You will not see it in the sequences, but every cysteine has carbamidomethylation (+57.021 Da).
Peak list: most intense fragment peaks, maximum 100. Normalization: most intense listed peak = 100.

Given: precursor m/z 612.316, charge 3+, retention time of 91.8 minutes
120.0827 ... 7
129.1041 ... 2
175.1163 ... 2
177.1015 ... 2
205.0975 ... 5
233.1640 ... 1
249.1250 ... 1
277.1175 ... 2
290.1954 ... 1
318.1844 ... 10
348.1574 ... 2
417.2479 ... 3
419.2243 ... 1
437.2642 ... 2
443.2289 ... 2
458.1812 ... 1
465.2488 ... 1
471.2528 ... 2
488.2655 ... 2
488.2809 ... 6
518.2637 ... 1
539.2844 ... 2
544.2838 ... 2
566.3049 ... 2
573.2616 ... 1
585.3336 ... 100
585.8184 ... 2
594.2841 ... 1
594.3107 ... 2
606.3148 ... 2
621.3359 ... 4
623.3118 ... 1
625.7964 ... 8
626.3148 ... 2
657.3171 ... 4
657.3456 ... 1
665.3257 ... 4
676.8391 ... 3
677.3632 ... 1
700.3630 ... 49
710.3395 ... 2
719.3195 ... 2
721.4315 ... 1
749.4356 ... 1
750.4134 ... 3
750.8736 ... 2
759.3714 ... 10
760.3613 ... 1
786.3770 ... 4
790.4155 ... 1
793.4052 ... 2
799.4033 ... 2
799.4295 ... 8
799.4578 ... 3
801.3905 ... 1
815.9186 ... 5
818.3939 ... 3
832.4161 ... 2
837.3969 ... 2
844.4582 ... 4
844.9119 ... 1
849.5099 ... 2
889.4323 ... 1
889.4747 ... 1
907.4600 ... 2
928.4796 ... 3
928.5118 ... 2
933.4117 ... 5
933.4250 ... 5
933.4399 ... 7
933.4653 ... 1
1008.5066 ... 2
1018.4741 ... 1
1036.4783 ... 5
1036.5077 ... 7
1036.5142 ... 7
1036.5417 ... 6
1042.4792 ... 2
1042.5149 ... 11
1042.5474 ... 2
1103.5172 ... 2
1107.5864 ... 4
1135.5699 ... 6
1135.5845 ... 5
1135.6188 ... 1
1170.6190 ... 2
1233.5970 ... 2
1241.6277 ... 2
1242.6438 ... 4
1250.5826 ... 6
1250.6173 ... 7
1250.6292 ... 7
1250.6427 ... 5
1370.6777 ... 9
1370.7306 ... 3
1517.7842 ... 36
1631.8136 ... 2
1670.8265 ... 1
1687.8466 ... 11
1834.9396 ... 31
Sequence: FGIFEAKNEVDPALER 0.99
PTMs: none; Molecular formula: C83H127N21O26; Explained intensity: 72%; Residues the ladder does not order: L14-E15
Annotation:
y1	175.1163
y3	417.2479
y4	488.2809
y5	585.3336
y6	700.3630
y7	799.4295
y8	928.4796
y9	1042.5149
y10	1170.6190
y10^2	585.8184
y11	1241.6277
y11^2	621.3359
y12	1370.6777
y13	1517.7842
y13^2	759.3714
y14^2	815.9186
y14^3	544.2838
y15	1687.8466
b2	205.0975
b3	318.1844
b4	465.2488
b5	594.2841
b6	665.3257
b8	907.4600
b9	1036.5077
b10	1135.5845
b11	1250.6173
b11^2	625.7964
y4-NH3	471.2528
y12-H2O^2	676.8391
y13-NH3^2	750.8736
y15-NH3	1670.8265
b11-NH3	1233.5970
a2	177.1015
a9	1008.5066
a10	1107.5864
parent-H2O^3	606.3148
parent	1834.9396
int FE-CO	249.1250
int FE	277.1175
int FEA	348.1574
immonium F	120.0827

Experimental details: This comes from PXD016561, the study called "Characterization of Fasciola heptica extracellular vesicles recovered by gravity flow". Sample source (organism): Fasciola hepatica. Experimental condition: material: extracellular vesicles from excretory-secretory products; time: adult stage, 5 h culture; extract: gravity flow dialysis isolation. Digestion of the proteins employed trypsin.